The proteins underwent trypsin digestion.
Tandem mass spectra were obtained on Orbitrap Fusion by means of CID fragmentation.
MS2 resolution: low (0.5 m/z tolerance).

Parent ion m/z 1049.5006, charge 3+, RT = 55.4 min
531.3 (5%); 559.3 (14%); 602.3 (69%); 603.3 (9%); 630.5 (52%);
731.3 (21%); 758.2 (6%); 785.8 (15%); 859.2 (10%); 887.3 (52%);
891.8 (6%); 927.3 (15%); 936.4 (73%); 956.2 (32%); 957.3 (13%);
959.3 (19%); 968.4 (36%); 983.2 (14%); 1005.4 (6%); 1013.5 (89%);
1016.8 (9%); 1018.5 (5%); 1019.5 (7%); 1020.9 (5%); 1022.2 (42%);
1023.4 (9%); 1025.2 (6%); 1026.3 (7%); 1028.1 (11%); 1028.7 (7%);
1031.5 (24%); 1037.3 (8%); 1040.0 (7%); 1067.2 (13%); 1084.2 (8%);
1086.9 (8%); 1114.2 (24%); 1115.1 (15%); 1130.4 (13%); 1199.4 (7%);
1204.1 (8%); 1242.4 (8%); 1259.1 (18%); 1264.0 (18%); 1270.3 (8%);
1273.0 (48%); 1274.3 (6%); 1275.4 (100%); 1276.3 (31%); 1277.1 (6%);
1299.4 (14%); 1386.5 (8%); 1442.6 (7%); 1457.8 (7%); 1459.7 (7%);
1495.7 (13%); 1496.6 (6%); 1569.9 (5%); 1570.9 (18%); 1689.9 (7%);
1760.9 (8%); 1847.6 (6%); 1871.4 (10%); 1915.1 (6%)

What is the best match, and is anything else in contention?
(+229.16)-VTEAPC(+57.02)YPGAPSTEASGQTGPQEPTSARA [firm]

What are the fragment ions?
602.3 = y6, 731.3 = y7, 859.2 = y8, 956.2 = y9, 1013.5 = y10, 1114.2 = y11, 1242.4 = y12, 1299.4 = y13, 1386.5 = y14, 1457.8 = y15, 936.4 = y19²⁺, 1130.4 = y23²⁺, 1259.1 = y25²⁺, 559.3 = b3, 630.5 = b4, 887.3 = b6, 1275.4 = b10, 1459.7 = b12, 1689.9 = b14, 1760.9 = b15, 1847.6 = b16, 1016.8 = b18²⁺, 1067.2 = b19²⁺, 1273.0 = b23²⁺, 927.3 = y19-H2O²⁺, 1040.0 = y22-H2O²⁺, 1086.9 = b20-H2O²⁺, 1199.4 = b22-H2O²⁺, 1264.0 = b23-H2O²⁺, 531.3 = a3, 603.3 = y6 13C, 957.3 = y9 13C, 1115.1 = y11 13C, 1276.3 = b10 13C

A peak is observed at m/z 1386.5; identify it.
m/z 1386.5 corresponds to y14, i.e. the last 14 residues (SGQTGPQEPTSARA), charge 1+.

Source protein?
Alpha-taxilin (TXLNA, P40222), residues 518 to 546.